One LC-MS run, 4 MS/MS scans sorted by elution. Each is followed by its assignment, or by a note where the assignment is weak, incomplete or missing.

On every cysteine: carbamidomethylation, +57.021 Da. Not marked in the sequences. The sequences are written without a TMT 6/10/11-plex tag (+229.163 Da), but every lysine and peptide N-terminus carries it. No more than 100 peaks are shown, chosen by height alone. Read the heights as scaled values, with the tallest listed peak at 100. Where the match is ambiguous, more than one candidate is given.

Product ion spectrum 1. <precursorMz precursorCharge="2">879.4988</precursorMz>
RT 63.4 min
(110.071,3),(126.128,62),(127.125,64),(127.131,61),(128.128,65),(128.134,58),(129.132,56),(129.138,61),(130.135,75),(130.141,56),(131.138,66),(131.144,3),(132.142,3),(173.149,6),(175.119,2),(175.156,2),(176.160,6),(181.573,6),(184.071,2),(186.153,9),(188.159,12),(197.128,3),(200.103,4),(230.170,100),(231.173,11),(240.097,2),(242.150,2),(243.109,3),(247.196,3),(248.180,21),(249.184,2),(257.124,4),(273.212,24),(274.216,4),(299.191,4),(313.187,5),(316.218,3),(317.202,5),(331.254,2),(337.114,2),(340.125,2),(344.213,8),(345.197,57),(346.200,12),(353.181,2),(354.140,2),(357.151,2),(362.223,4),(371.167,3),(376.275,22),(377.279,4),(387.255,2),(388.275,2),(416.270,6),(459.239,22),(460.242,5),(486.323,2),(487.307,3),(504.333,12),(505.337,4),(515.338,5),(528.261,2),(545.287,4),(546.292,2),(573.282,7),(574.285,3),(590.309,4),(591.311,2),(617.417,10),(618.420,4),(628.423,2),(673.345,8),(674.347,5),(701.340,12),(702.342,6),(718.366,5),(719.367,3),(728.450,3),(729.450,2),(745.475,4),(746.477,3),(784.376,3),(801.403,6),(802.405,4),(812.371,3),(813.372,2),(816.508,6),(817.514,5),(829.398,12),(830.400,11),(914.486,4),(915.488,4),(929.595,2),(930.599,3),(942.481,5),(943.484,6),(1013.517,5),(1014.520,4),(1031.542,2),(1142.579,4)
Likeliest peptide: NN[+0.9840]NQQLAQLQK
Confidence in the match: 0.50
Other contenders: N[+0.9840]NNQQLAQLQK (0.45)
Positional isomers that this scan does not fully resolve.
Protein match: Nck-associated protein 1 (Nckap1, P28660); Location: 71-81; Neutral mass: 1756.983 Da
What each peak is for the leading candidate: reporter (126.128) | reporter (127.125) | reporter (127.131) | reporter (128.128) | reporter (128.134) | reporter (129.132) | reporter (129.138) | reporter (130.135) | reporter (130.141) | reporter (131.138) | reporter (131.144) | reporter isotope (132.142) | cleaved tag (230.170) | cleaved tag isotope (231.173) | QLA internal (313.187) | a1 (316.218) | b1 (344.213) | NQQ internal (371.167) | y1 (376.275) | y1 isotope (377.279) | b2 (459.239) | b2 isotope (460.242) | y2-H2O (486.323) | y2-NH3 (487.307) | y2 (504.333) | y2 isotope (505.337) | a3 (545.287) | a3 isotope (546.292) | b3 (573.282) | b3 isotope (574.285) | y3 (617.417) | y3 isotope (618.420) | a4 (673.345) | a4 isotope (674.347) | b4 (701.340) | b4 isotope (702.342) | y4-NH3 (728.450) | y4-NH3 isotope (729.450) | y4 (745.475) | y4 isotope (746.477) | a5 (801.403) | a5 isotope (802.405) | b5-NH3 (812.371) | b5-NH3 isotope (813.372) | y5 (816.508) | y5 isotope (817.514) | b5 (829.398) | b5 isotope (830.400) | a6 (914.486) | a6 isotope (915.488) | y6 (929.595) | y6 isotope (930.599) | b6 (942.481) | b7 (1013.517) | b7 isotope (1014.520)

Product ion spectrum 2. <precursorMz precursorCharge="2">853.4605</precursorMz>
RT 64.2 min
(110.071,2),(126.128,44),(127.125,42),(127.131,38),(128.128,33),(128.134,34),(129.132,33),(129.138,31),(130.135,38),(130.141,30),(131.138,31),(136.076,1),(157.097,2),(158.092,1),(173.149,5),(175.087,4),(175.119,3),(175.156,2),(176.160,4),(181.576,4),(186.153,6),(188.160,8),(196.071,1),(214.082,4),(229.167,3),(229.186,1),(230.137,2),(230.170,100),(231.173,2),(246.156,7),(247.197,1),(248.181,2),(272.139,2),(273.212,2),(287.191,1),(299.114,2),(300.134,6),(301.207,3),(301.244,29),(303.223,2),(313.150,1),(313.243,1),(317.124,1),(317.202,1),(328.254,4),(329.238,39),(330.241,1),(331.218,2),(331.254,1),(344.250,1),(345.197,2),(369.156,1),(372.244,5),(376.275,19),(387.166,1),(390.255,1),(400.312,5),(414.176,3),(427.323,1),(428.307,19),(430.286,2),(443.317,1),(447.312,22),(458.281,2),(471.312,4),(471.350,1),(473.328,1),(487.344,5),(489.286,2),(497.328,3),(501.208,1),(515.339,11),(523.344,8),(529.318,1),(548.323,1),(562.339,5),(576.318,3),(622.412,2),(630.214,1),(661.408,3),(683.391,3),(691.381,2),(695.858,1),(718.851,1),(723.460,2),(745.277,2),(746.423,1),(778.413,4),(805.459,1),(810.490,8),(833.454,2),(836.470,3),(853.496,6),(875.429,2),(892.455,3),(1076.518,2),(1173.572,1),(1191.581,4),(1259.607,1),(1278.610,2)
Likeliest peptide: VVSPW[+15.9949]NSEDAK
Confidence in the match: 0.70
Other contenders: other (0.30)
Neutral mass: 1704.906 Da
What each peak is: reporter (126.128) | reporter (127.125) | reporter (127.131) | reporter (128.128) | reporter (128.134) | reporter (129.132) | reporter (129.138) | reporter (130.135) | reporter (130.141) | reporter (131.138) | cleaved tag (230.170) | cleaved tag isotope (231.173) | PW[+15.9949]-CO internal (272.139) | PW[+15.9949] internal (300.134) | a1 (301.244) | W[+15.9949]N internal (317.124) | b1 (329.238) | b1 isotope (330.241) | SPW[+15.9949]-H2O internal (369.156) | y1 (376.275) | SPW[+15.9949] internal (387.166) | a2 (400.312) | PW[+15.9949]N internal (414.176) | b2 (428.307) | y2-NH3 (430.286) | y2 (447.312) | a3 (487.344) | b3-H2O (497.328) | SPW[+15.9949]N internal (501.208) | b3 (515.339) | y3 (562.339) | y4 (691.381) | PW[+15.9949]NSED internal (745.277) | y5 (778.413) | y6-NH3 (875.429) | y6 (892.455) | y7-H2O (1076.518) | y8-H2O (1173.572) | y8 (1191.581) | b9 (1259.607) | y9 (1278.610)

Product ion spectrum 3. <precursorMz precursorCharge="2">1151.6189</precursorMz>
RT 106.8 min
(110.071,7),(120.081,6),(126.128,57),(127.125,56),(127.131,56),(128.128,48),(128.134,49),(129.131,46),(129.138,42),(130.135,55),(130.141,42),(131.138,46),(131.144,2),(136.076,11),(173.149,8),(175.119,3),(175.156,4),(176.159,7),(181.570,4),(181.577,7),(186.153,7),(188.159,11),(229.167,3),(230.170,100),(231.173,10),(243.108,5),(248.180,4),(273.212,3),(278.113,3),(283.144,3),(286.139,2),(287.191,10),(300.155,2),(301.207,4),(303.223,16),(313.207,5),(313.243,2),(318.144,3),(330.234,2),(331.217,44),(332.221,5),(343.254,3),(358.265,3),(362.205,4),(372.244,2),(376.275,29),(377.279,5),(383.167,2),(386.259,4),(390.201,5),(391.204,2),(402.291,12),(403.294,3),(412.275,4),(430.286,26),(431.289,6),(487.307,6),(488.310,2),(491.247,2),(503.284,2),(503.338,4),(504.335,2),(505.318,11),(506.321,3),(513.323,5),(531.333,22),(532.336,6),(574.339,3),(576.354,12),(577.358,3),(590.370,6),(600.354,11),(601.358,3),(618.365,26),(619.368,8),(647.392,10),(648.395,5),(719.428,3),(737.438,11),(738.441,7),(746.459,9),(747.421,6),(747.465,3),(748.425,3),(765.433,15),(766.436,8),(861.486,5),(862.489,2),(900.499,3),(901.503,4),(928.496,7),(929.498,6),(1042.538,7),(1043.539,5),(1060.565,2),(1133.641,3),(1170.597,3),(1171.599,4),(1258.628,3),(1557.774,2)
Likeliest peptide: TVTSFYNQSAIDVAAEK
Confidence in the match: 0.99
Share of listed intensity explained: 88%; Protein match: Branched-chain alpha-ketoacid dehydrogenase kinase (Bckdk, O55028); Location: 49-65; Neutral mass: 2301.223 Da
What each peak is: imm(F) (120.081) | reporter (126.128) | reporter (127.125) | reporter (127.131) | reporter (128.128) | reporter (128.134) | reporter (129.131) | reporter (129.138) | reporter (130.135) | reporter (130.141) | reporter (131.138) | reporter (131.144) | imm(Y) (136.076) | cleaved tag (230.170) | cleaved tag isotope (231.173) | NQ internal (243.108) | YN internal (278.113) | DVA internal (286.139) | AID internal (300.155) | a1 (303.223) | b1 (331.217) | b1 isotope (332.221) | y1-H2O (358.265) | y1 (376.275) | y1 isotope (377.279) | a2 (402.291) | a2 isotope (403.294) | b2-H2O (412.275) | b2 (430.286) | b2 isotope (431.289) | y2-H2O (487.307) | y2-H2O isotope (488.310) | a3 (503.338) | y2 (505.318) | y2 isotope (506.321) | b3-H2O (513.323) | b3 (531.333) | b3 isotope (532.336) | y3 (576.354) | y3 isotope (577.358) | a4 (590.370) | b4-H2O (600.354) | b4-H2O isotope (601.358) | b4 (618.365) | b4 isotope (619.368) | y4 (647.392) | y4 isotope (648.395) | a5 (737.438) | a5 isotope (738.441) | y5 (746.459) | b5-H2O (747.421) | y5 isotope (747.465) | b5-H2O isotope (748.425) | b5 (765.433) | b5 isotope (766.436) | y6 (861.486) | y6 isotope (862.489) | a6 (900.499) | a6 isotope (901.503) | b6 (928.496) | b6 isotope (929.498) | b7 (1042.538) | b7 isotope (1043.539) | b8 (1170.597) | b8 isotope (1171.599)

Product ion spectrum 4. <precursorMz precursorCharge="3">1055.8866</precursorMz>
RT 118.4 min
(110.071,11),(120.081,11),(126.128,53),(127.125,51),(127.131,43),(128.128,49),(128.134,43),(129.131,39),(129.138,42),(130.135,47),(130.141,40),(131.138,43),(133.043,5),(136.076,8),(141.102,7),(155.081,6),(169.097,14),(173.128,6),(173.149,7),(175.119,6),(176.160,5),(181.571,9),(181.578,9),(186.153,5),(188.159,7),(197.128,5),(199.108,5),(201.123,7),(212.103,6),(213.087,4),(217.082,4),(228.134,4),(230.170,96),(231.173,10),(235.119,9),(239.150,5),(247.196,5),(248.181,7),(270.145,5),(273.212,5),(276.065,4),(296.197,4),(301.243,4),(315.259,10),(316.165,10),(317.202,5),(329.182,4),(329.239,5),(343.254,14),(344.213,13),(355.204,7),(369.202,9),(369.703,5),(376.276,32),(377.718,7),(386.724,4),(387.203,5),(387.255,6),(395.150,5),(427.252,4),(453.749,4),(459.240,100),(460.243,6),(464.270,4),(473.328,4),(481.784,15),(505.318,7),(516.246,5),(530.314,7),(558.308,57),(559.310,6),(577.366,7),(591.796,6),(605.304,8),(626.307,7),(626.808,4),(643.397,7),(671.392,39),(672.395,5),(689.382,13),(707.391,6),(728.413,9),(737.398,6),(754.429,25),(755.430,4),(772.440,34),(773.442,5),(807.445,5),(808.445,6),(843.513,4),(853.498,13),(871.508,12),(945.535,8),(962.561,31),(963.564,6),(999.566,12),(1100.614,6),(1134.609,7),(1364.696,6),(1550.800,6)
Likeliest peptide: NDVITVQTPAFAESVTEGDVRW[+15.9949]EK
Confidence in the match: 0.90
Share of listed intensity explained: 80%; Protein match: Dihydrolipoyllysine-residue succinyltransferase component of 2-oxoglutarate dehydrogenase complex, mitochondrial (Dlst, Q9D2G2); Location: 69-92; Neutral mass: 3164.638 Da
What each peak is: imm(F) (120.081) | reporter (126.128) | reporter (127.125) | reporter (127.131) | reporter (128.128) | reporter (128.134) | reporter (129.131) | reporter (129.138) | reporter (130.135) | reporter (130.141) | reporter (131.138) | PA-CO internal (141.102) | PA internal (169.097) | TV-CO internal (173.128) | TP internal (199.108) | TV internal (201.123) | ES internal (217.082) | VQ internal (228.134) | cleaved tag (230.170) | cleaved tag isotope (231.173) | TPA internal (270.145) | PAF internal (316.165) | TVQ internal (329.182) | b1 (344.213) | y1 (376.276) | PAFA internal (387.203) | b2 (459.240) | b2 isotope (460.243) | y5²⁺ (481.784) | y2 (505.318) | PAFAE internal (516.246) | a3 (530.314) | b3 (558.308) | b3 isotope (559.310) | a4 (643.397) | b4 (671.392) | b4 isotope (672.395) | y3-H2O (689.382) | y3 (707.391) | b5-H2O (754.429) | b5-H2O isotope (755.430) | b5 (772.440) | b5 isotope (773.442) | a6 (843.513) | b6-H2O (853.498) | b6 (871.508) | y5-NH3 (945.535) | y5 (962.561) | y5 isotope (963.564) | b7 (999.566) | b8 (1100.614) | y7 (1134.609) | y9 (1364.696) | y11 (1550.800)

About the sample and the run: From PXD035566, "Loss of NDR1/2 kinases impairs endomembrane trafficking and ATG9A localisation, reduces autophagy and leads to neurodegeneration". Material from Mus musculus was analysed. Recorded for this sample: strain: C57BL/6J background; material: hippocampus; time: postnatal day 20; extract: total proteome (phospho-enrichment flow-through), high-pH reversed-phase fraction; tmt mix: 5 control and 5 Ndr1/2 double knockout hippocampi; fraction: high-pH fraction 4. Proteolysis was carried out with trypsin. Spectra were recorded on Orbitrap Eclipse using HCD fragmentation.